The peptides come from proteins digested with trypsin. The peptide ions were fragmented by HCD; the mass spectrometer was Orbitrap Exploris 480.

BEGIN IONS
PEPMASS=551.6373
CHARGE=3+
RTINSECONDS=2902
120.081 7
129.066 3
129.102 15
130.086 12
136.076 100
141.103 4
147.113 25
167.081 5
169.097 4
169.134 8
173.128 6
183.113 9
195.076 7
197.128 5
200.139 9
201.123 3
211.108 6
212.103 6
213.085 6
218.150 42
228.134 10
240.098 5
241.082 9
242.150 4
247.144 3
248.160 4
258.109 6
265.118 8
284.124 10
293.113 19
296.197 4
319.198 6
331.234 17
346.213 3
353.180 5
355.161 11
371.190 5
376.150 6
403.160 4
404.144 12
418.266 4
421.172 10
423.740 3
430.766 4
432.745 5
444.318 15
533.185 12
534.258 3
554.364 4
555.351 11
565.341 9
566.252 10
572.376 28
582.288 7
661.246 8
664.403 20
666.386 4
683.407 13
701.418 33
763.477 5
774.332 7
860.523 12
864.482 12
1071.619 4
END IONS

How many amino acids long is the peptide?
Its length is 16 residues.

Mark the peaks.
147.11 is y1, 248.16 is y2, 319.20 is y3, 418.27 is y4, 664.40 is y6, 763.48 is y7, 860.52 is y8, 430.77 is y8 2+, 1071.62 is y10, 228.13 is b2, 582.29 is b6, 129.10 is y1-H2O, 130.09 is y1-NH3, 201.12 is y4-NH3 2+, 211.11 is b2-NH3, 200.14 is a2, 258.11 is int ADA, 284.12 is int PAD, 296.20 is int PVV, 346.21 is int VVF, 355.16 is int PADA, 120.08 is F immonium

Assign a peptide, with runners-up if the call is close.
LNPADAPNPVVFVATK
Certainty: 99%

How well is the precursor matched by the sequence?
Calc. m/z 551.6384, error -2.0 ppm.

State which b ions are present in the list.
b2 and b6.

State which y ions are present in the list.
y1, y2, y3, y4, y6, y7, y8 and y10.